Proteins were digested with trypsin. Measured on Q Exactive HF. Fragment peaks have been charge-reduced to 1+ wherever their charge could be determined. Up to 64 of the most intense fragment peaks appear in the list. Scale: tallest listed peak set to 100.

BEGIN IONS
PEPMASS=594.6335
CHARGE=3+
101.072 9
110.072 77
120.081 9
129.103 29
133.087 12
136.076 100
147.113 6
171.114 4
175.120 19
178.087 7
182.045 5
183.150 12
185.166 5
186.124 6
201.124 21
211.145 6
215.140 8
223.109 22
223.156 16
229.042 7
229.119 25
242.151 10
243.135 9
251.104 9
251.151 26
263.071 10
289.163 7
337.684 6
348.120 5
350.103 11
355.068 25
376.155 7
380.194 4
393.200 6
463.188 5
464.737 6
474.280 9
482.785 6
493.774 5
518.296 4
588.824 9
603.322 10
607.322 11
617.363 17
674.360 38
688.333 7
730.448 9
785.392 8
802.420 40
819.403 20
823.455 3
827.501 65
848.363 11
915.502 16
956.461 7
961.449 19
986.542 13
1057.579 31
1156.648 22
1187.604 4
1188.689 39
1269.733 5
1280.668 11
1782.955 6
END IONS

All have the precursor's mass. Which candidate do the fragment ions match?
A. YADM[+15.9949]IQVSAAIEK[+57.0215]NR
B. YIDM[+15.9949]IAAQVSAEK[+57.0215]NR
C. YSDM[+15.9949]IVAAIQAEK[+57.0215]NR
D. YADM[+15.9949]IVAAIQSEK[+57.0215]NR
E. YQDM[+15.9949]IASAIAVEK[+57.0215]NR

YSDM[+15.9949]IVAAIQAEK[+57.0215]NR (C). b and y ion matches: 4 for A, 6 for B, 14 for C, 4 for D and 4 for E.

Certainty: highly likely, 90%
Annotated peaks: 101.072 imm Q, 136.076 imm Y, 175.120 y1, 223.109 a2, 242.151 internal-VAA, 251.104 b2, 289.163 y2, 337.684 y5 2+, 348.120 b3-H2O, 350.103 internal-SDM[+15.9949], 376.155 internal-DM[+15.9949]I, 393.200 y6-NH3 2+, 463.188 internal-SDM[+15.9949]I, 474.280 y3, 493.774 y8 2+, 603.322 y4, 674.360 y5, 785.392 y6-NH3, 802.420 y6, 915.502 y7, 986.542 y8, 1057.579 y9, 1156.648 y10, 1269.733 y11